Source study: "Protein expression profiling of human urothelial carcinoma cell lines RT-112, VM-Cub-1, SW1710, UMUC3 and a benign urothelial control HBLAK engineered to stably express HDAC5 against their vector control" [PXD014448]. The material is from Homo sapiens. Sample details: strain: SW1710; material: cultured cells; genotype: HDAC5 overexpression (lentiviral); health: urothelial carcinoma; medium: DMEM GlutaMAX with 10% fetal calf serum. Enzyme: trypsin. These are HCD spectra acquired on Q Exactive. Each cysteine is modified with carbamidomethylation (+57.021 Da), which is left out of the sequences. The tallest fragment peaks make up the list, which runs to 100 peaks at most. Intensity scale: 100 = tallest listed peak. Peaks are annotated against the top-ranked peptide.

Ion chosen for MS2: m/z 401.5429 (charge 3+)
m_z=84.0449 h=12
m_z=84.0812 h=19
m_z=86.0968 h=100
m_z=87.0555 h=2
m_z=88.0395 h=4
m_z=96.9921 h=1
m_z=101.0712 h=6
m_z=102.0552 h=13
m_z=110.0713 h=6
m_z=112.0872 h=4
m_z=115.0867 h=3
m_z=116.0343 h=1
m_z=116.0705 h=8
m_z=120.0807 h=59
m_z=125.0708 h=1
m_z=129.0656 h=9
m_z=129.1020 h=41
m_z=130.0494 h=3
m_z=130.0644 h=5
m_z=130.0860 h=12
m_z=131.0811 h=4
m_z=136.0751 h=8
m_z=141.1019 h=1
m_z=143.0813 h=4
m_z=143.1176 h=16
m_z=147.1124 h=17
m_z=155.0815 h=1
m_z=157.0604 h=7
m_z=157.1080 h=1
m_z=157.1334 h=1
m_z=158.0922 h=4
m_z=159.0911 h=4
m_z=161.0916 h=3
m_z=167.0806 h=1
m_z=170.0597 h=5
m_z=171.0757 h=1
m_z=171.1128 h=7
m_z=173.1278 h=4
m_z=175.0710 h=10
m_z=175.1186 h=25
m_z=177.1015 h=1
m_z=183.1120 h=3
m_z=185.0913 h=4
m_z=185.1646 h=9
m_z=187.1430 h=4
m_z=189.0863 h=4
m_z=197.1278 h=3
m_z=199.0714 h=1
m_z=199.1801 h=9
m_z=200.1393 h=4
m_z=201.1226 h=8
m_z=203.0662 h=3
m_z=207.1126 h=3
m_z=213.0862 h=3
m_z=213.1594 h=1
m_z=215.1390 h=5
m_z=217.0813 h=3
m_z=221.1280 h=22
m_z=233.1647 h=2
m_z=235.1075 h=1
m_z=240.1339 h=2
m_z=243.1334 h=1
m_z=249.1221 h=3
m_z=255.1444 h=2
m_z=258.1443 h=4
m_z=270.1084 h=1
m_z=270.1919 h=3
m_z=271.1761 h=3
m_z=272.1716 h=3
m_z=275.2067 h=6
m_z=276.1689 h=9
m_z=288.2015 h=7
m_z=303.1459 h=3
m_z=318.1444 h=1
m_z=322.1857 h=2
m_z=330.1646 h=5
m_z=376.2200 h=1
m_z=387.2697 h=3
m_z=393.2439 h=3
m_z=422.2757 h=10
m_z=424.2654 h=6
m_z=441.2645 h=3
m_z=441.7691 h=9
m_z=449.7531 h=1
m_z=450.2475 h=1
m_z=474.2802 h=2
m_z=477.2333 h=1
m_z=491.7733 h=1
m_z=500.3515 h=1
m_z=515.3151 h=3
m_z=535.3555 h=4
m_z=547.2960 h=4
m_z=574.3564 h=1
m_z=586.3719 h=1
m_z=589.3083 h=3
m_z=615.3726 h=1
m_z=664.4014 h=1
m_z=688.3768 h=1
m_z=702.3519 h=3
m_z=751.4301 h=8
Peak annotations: {"86.0968": "imm L/I", "175.1186": "y1", "84.0449": "imm Q-NH3", "201.1226": "a2", "288.2015": "y2", "101.0712": "imm Q", "330.1646": "b3", "158.0922": "y1-NH3", "88.0395": "a1", "547.2960": "y4", "112.0872": "imm R-NH3", "271.1761": "y2-NH3", "270.1919": "y2-H2O", "387.2697": "y3", "157.1080": "y1-H2O"}
Best match: DLTPTQCVLR 95%
Modifications: only the fixed ones
Elemental formula: C50H87N15O17S
Bonds covered: 5 of 9
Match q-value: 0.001
Observed mass: 1201.607 Da
Order not shown by the fragments: D1-T3, P4-Q6